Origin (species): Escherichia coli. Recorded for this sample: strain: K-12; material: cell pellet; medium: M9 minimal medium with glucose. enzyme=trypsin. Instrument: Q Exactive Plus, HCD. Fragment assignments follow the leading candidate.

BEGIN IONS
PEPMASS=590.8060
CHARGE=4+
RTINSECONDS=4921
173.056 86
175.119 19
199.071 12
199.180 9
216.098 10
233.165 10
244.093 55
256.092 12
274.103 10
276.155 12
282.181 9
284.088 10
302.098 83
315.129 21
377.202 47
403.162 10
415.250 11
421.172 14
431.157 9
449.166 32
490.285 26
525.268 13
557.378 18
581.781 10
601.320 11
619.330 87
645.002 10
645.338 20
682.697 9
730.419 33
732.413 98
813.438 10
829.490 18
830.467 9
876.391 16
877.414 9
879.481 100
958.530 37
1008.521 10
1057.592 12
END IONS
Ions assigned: 730.419 (y6), 829.490 (y7), 415.250 (y7^2), 958.530 (y8), 1057.592 (y9), 813.438 (y14^2), 645.002 (y17^3), 682.697 (y18^3), 173.056 (b2), 244.093 (b3), 315.129 (b4), 216.098 (a3), 645.338 (y17^3 iso1)
Proposed sequence: DGAALGYSHGFNIVEVGEQIRK
Probability: 0.90
Next best: nothing close
Modifications: none; Monoisotopic mass: 2359.1921 Da; Cleavages seen: 9 of 21; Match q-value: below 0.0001; Taxon: Escherichia coli; Measured neutral mass: 2359.195 Da